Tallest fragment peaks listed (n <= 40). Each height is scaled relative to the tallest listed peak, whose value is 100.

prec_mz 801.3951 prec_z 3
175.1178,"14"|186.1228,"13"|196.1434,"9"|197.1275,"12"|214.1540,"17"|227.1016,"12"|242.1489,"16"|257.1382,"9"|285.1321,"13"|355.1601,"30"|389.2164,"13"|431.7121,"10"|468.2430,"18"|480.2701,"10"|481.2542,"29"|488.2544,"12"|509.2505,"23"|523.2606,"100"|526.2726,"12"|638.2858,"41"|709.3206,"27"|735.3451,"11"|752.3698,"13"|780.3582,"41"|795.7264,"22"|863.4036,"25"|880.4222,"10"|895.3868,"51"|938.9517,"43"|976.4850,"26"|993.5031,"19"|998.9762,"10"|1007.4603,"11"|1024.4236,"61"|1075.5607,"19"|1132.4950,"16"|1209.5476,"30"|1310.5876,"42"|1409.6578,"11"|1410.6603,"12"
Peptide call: QLFHPEQLVTGKEDAAN(deam)NYAR
How sure: high, 98%
Mods: deamidation on N17; Calculated mass: 2401.1662 Da; Matched intensity: 91%; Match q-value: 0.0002; Precursor neutral mass: 2401.163 Da; Order taken from the database: Q1-L2, P5-E6, G11-K12, N18-A20
Matched peaks: {"y1": 175.1178, "int. GK": 186.1228, "a2": 214.1540, "int. PE": 227.1016, "b2": 242.1489, "int. FH-CO": 257.1382, "int. FH": 285.1321, "y6²⁺": 355.1601, "b3": 389.2164, "b7-H2O²⁺": 431.7121, "int. PEQL": 468.2430, "b8-H2O²⁺": 488.2544, "b4-NH3": 509.2505, "y4": 523.2606, "b4": 526.2726, "y5": 638.2858, "y6": 709.3206, "b6-NH3": 735.3451, "b6": 752.3698, "y7": 780.3582, "precursor-NH3³⁺": 795.7264, "b7-NH3": 863.4036, "b7": 880.4222, "y8": 895.3868, "y17²⁺": 938.9517, "b8-NH3": 976.4850, "b8": 993.5031, "y18-NH3²⁺": 998.9762, "y9": 1024.4236, "b9-NH3": 1075.5607, "y11": 1209.5476, "y12": 1310.5876, "y13": 1409.6578, "y13 M+1": 1410.6603}

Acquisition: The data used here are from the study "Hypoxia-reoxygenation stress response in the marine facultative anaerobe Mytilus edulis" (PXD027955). Sample organism: Mytilus edulis. Experimental condition: material: digestive gland mitochondria; extract: phosphoprotein enrichment; treatment: hypoxia-reoxygenation (10 min anoxia, 15 min reoxygenation). Protease used: trypsin. Analysis was carried out on Q Exactive.